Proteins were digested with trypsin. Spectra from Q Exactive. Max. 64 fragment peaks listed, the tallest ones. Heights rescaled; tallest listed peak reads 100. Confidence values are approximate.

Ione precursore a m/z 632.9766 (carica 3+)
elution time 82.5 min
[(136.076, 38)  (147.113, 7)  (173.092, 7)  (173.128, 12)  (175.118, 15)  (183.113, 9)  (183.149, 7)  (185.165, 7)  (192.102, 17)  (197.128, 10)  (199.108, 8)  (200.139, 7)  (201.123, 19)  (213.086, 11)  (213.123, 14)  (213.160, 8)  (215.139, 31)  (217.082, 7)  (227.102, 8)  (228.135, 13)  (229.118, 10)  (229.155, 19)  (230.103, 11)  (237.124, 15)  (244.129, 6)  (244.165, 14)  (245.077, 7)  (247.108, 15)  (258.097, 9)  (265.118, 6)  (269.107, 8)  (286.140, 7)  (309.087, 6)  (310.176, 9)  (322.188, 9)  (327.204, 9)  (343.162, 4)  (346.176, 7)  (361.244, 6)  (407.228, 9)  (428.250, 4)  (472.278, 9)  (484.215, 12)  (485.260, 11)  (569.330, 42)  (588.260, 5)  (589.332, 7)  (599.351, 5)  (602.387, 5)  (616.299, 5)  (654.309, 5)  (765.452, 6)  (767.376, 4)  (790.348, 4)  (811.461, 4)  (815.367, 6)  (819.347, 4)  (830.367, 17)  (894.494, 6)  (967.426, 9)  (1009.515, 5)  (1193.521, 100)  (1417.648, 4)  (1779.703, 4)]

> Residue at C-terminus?
R = arginine.

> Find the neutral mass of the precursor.
Using (m/z − 1.00728) × 3, the mass is 1895.908 Da.

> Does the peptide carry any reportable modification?
None to report.

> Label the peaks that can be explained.
175.118 = y1 | 322.188 = y2 | 830.367 = y6 | 967.426 = y7 | 484.215 = y7++ | 1193.521 = y9 | 767.376 = y12++ | 265.118 = b2 | 588.260 = y9-H2O++ | 247.108 = b2-H2O | 346.176 = b3-H2O | 237.124 = a2 | 327.204 = internal VLN | 428.250 = internal TVLN | 136.076 = Y immonium

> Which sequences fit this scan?
#1 YTVLNLPEHSEYEFR | 99%

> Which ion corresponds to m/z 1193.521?
m/z 1193.521 is labelled y9, which refers to the last 9 residues (PEHSEYEFR), charge 1+.